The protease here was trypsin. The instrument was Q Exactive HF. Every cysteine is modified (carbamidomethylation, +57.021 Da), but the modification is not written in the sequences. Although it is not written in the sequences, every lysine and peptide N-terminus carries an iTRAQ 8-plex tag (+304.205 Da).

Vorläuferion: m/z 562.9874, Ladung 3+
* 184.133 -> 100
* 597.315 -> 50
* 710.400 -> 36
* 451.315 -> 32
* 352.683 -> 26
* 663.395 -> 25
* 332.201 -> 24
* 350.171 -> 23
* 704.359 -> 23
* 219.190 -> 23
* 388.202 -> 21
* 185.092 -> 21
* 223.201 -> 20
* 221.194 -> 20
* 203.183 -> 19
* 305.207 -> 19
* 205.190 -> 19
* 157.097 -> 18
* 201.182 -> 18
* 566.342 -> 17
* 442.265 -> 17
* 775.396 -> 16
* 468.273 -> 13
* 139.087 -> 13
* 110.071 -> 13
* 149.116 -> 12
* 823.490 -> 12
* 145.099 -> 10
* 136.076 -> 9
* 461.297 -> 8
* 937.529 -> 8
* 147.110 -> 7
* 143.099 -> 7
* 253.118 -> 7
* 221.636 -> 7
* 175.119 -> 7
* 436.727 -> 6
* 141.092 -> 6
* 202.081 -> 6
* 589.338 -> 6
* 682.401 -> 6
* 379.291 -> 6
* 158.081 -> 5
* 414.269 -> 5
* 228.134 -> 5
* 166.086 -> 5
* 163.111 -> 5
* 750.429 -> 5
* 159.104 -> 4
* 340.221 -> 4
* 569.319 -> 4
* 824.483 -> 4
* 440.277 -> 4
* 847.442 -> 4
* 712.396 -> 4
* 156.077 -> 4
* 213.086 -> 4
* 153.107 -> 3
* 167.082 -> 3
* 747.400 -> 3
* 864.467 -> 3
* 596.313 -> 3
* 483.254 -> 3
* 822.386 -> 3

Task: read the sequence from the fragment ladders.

The precursor appears at m/z 562.9874 with charge 3+; its neutral mass is 1685.940 Da.

Reading the y ions from the C-terminus, with water plus a proton (19.018) as the start:
y1 451.315: +432.297 = K(+304.21)
y2 566.342: +115.027 = D
y3 663.395: +97.053 = P
y4 750.429: +87.034 = S
y5 864.467: +114.038 = N
Step from the last y ion to MH+: 822.48 = a stretch of undetermined residues

With a proton (1.007) as the starting point, the b ladder from the N-terminus reads:
b1 468.273: +467.266 = Y with the terminal +304.21
b2 597.315: +129.042 = E
b3 710.400: +113.085 = L/I
b4 823.490: +113.090 = L/I
b5 937.529: +114.039 = N

Sequence matched: YEILNSPDK (theoretical mass 1685.945 Da). The masses do not tell L from I, so that choice is not read from the ladders.

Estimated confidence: 0.99
Matched peaks:
451.315	y(1)
566.342	y(2)
663.395	y(3)
332.201	y(3)²⁺
750.429	y(4)
864.467	y(5)
468.273	b(1)
597.315	b(2)
710.400	b(3)
823.490	b(4)
937.529	b(5)
847.442	y(5)-NH3
440.277	a(1)
569.319	a(2)
682.401	a(3)
136.076	imm. Y